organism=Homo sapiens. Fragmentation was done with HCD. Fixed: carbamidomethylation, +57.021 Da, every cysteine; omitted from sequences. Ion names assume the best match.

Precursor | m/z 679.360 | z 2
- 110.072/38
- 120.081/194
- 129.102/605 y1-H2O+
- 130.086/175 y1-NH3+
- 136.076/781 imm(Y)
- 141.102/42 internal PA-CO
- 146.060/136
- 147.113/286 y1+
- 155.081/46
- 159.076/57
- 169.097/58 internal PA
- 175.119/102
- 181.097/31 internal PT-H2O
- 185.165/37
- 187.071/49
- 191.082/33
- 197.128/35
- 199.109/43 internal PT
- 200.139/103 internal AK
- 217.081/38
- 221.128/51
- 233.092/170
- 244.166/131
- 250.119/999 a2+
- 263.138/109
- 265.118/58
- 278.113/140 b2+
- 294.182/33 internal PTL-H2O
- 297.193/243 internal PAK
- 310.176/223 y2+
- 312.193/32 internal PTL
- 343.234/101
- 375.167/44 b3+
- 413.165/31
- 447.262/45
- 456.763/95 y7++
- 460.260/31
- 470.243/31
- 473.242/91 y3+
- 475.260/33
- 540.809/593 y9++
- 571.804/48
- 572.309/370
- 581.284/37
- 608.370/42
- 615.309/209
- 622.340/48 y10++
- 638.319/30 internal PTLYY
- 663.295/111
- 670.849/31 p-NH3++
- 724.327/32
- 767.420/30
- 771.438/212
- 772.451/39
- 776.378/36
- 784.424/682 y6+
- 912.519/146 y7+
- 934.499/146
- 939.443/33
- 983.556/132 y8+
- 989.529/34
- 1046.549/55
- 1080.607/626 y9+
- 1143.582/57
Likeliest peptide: NYPAKPTLYYK (confident)
Modifications: none
Monoisotopic mass: 1356.7078 Da
Bonds covered: 8 of 10
Measured neutral mass: 1356.705 Da